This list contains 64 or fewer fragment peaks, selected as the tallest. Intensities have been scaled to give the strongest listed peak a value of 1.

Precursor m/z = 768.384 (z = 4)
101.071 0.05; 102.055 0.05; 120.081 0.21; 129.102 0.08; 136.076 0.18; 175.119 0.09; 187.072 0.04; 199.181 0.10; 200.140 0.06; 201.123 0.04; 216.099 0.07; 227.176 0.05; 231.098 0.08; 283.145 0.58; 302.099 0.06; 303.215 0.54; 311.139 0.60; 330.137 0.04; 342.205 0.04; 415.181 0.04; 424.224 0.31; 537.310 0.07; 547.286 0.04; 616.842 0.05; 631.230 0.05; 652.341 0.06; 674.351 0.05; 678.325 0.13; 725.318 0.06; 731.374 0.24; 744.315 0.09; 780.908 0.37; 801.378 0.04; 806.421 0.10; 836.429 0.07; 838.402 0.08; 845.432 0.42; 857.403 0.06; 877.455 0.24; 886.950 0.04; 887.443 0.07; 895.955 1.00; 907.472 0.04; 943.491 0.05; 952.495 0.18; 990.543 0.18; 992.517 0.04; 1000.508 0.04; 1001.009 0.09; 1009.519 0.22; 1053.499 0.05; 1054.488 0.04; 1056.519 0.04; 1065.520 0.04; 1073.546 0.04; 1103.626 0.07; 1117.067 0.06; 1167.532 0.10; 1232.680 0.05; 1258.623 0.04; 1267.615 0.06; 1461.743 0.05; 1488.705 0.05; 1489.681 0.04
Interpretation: FYIIDGESQNLTEVNDEIIAKMEDKR (secure, 99%)
Modifications: none | Formula: C133H212N34O47S | Explained intensity: 90% | Backbone bonds with an ion: 22 of 25 | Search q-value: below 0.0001 | Neutral mass: 3069.507 Da | Stretches of unproven order: F1-Y2, G6-E7, E23-D24
Peak assignments: 101.071 -> immonium Q; 102.055 -> immonium E; 120.081 -> immonium F; 136.076 -> immonium Y; 175.119 -> y1; 187.072 -> internal GE; 199.181 -> internal II-CO; 200.140 -> internal AK; 216.099 -> internal SQ; 227.176 -> internal II; 231.098 -> internal TE; 283.145 -> a2; 302.099 -> internal DGE; 303.215 -> y2; 311.139 -> b2; 342.205 -> internal IID; 415.181 -> internal IDGE; 424.224 -> b3; 537.310 -> b4; 547.286 -> y4; 616.842 -> y10++; 652.341 -> b5; 674.351 -> y11++; 678.325 -> y5; 731.374 -> y12++; 780.908 -> y13++; 806.421 -> y6; 836.429 -> y14-H2O++; 838.402 -> b7; 845.432 -> y14++; 877.455 -> y7; 886.950 -> y15-H2O++; 887.443 -> y15-NH3++; 895.955 -> y15++; 943.491 -> y16-H2O++; 952.495 -> y16++; 990.543 -> y8; 1000.508 -> y17-H2O++; 1001.009 -> y17-NH3++; 1009.519 -> y17++; 1053.499 -> b9; 1073.546 -> y18++; 1103.626 -> y9; 1117.067 -> y19++; 1167.532 -> b10; 1232.680 -> y10; 1267.615 -> y22++; 1461.743 -> y12

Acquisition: The study's record names Nitratidesulfovibrio vulgaris str. Hildenborough and Methanococcus maripaludis S2. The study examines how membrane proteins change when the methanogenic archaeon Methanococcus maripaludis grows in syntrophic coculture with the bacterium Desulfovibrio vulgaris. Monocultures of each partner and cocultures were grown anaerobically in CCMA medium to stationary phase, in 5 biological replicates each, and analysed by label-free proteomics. Sample details: treatment: monoculture; material: whole cells; medium: CCMA medium, anaerobic, 37 °C; time: stationary phase. Proteolysis: trypsin. The instrument in this experiment was Orbitrap Exploris 480; ions were fragmented by HCD.